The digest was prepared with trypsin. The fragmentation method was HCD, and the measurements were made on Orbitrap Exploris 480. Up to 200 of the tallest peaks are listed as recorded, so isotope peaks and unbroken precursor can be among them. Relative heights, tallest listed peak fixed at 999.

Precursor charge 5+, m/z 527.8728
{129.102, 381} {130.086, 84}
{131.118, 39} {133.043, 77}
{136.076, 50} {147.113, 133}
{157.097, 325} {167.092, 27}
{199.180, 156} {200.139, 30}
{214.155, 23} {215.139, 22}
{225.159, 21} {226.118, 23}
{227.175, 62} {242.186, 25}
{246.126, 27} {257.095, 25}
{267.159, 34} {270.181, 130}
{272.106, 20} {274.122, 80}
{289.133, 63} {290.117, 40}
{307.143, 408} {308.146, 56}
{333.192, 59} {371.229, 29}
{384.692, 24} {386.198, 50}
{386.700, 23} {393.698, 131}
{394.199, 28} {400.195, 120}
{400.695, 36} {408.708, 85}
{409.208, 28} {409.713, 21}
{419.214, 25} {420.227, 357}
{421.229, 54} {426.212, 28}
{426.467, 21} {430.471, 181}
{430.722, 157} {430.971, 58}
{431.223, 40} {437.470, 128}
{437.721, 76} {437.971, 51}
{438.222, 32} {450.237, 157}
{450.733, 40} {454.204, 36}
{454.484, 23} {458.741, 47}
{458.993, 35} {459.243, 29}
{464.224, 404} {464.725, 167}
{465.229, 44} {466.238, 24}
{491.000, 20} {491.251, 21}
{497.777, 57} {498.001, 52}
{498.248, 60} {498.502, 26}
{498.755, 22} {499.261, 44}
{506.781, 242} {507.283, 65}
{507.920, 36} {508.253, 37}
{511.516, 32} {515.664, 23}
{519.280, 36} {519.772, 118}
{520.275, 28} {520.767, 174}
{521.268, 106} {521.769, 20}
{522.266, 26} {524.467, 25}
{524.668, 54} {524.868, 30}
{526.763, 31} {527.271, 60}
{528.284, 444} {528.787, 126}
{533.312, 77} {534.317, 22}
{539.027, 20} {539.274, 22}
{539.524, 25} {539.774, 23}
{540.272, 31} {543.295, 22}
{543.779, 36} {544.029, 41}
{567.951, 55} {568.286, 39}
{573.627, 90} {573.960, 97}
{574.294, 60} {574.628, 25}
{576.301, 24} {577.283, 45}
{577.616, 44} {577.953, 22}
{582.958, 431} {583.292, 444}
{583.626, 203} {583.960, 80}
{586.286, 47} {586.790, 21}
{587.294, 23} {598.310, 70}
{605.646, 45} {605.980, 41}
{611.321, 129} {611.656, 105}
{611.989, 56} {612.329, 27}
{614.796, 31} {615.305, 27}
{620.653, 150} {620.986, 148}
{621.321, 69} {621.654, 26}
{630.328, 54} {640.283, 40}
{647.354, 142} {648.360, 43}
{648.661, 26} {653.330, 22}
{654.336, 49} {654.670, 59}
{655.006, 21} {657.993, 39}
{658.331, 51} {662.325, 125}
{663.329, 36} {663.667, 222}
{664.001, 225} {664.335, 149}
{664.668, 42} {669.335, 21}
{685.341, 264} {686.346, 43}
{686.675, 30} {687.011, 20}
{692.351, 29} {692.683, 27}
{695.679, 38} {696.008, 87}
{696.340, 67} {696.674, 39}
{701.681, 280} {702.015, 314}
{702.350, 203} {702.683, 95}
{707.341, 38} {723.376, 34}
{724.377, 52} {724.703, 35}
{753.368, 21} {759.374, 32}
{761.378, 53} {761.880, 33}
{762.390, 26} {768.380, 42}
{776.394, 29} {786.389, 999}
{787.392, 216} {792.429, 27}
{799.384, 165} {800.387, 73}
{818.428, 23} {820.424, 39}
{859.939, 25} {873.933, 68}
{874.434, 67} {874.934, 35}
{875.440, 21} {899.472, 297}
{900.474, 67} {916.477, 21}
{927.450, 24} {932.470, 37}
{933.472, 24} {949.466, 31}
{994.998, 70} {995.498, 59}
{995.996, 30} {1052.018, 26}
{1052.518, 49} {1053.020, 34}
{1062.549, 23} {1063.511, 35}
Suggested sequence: [+57.0215]-ADRVYHQLMGHRPQLENLLC[+57.0215]K - 0.60; or AD[+57.0215]RVYHQLMGHRPQLENLLC[+57.0215]K - 0.05
Localization is not certain.
Matched peaks (first sequence): {"147.113": "y1", "307.143": "y2", "420.227": "y3", "533.312": "y4", "267.159": "y4++", "647.354": "y5", "776.394": "y6", "400.195": "b3", "499.261": "b4", "662.325": "b5", "799.384": "b6", "927.450": "b7", "464.224": "b7++", "520.767": "b8++", "586.286": "b9++", "614.796": "b10++", "761.378": "b12++", "507.920": "b12+++", "540.272": "b13+++", "873.933": "b14++", "582.958": "b14+++", "620.653": "b15+++", "994.998": "b16++", "663.667": "b16+++", "1052.018": "b17++", "701.681": "b17+++", "129.102": "y1-H2O", "130.086": "y1-NH3", "289.133": "y2-H2O", "290.117": "y2-NH3", "630.328": "y5-NH3", "759.374": "y6-NH3", "724.377": "y12-NH3++", "577.283": "b9-H2O++", "524.467": "precursor-NH3^5", "519.280": "int. HRPQ", "133.043": "immonium C(cam)", "136.076": "immonium Y", "308.146": "y2 M+1", "421.229": "y3 M+1", "464.725": "b7++ M+1", "465.229": "b7++ M+2", "508.253": "b12+++ M+1", "521.268": "b8++ M+1", "521.769": "b8++ M+2", "522.266": "b8++ M+3", "524.668": "precursor-NH3^5 M+1", "524.868": "precursor-NH3^5 M+2", "534.317": "y4 M+1", "583.292": "b14+++ M+1", "583.626": "b14+++ M+2", "583.960": "b14+++ M+3", "586.790": "b9++ M+1", "587.294": "b9++ M+2", "620.986": "b15+++ M+1", "621.321": "b15+++ M+2", "621.654": "b15+++ M+3", "648.360": "y5 M+1", "663.329": "b5 M+1", "664.001": "b16+++ M+1", "664.335": "b16+++ M+2", "664.668": "b16+++ M+3", "702.015": "b17+++ M+1", "702.350": "b17+++ M+2", "702.683": "b17+++ M+3", "761.880": "b12++ M+1", "800.387": "b6 M+1", "874.434": "b14++ M+1", "874.934": "b14++ M+2", "875.440": "b14++ M+3", "995.498": "b16++ M+1", "995.996": "b16++ M+2", "1052.518": "b17++ M+1", "1053.020": "b17++ M+2"}